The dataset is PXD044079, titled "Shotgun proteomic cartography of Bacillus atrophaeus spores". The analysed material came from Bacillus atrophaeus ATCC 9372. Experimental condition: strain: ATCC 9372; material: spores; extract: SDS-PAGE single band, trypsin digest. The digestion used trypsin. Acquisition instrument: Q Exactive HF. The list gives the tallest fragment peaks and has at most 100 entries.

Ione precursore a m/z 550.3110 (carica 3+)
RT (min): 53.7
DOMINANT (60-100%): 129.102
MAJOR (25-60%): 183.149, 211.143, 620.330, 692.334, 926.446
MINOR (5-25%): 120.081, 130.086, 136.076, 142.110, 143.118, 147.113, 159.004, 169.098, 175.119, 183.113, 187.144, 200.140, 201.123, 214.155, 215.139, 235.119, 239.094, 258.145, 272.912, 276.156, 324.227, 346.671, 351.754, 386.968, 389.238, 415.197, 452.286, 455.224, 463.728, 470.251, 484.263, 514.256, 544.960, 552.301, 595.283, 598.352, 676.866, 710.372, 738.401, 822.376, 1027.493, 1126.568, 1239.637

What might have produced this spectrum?
KAPIIVTPHPGEFSR (99%)

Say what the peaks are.
175.119  y1
595.283  y5
692.334  y6
346.671  y6²⁺
415.197  y7²⁺
926.446  y8
463.728  y8²⁺
1027.493  y9
514.256  y9²⁺
1126.568  y10
1239.637  y11
620.330  y11²⁺
676.866  y12²⁺
200.140  b2
183.113  b2-NH3
324.227  int PII
120.081  immonium F
Probably mixed in: QIKVEEGQSVYIEK/3 at m/z 550.63, with y1 147.113, y2 276.156, y3 389.238, y4 552.301, b5 598.352, y6 738.401